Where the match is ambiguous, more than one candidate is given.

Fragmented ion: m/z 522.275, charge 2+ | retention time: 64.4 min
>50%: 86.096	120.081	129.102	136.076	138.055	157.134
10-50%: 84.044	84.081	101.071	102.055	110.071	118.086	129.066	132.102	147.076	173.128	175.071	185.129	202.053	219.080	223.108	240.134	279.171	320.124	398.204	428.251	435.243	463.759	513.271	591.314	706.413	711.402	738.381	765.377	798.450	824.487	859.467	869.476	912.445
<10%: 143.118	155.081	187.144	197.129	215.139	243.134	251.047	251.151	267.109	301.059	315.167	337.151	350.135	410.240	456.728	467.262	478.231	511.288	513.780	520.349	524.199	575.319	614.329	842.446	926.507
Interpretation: SSYGEKIFL (0.99)
Mods: none
Elemental formula: C49H74N10O15
Calculated mass: 1042.5335 Da
Explained intensity: 53%
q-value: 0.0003
Source protein: Kelch repeat and BTB domain-containing protein 3 (KBTBD3, Q8NAB2)
Protein's organism: Homo sapiens
Measured neutral mass: 1042.535 Da
Fragment ions:
y1 +L	132.102
y2 +F	279.171
y4 +KI	520.349
y6 +GE	706.413
y7 +Y	869.476
y7^2	435.243
b2 +SS	175.071
b5 +YGE	524.199
b7 +KI	765.377
b8 +F	912.445
b8^2	456.728
b3-H2O	320.124
a2	147.076
parent-H2O^2	513.271
internal GEK	315.167
internal YGE	350.135
internal GEKI	428.251
internal YGEK	478.231
imm(E-H2O)	84.044
imm(K-NH3)	84.081
imm(L/I)	86.096
imm(E)	102.055
imm(F)	120.081
imm(Y)	136.076
Probably co-isolated: AM(ox)LTVLHEI, charge 2, m/z 521.78; its peaks: b2 219.080, y3 398.204, y4 511.288, y6 711.402, y7 824.487

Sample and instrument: Organism of origin: Homo sapiens. Sample details: run type: fraction series; strain: SK-N-MC expressing HLA-A*02:01; material: cells; health: Ewing sarcoma; treatment: interferon gamma; dose: 100 IU/mL; time: 24 h; extract: HLA class I peptides (bb7.2 immunoprecipitation); fraction: 3. The peptides were measured without protease digestion. Mass spectrometer: Orbitrap Fusion. Fragmentation method: HCD.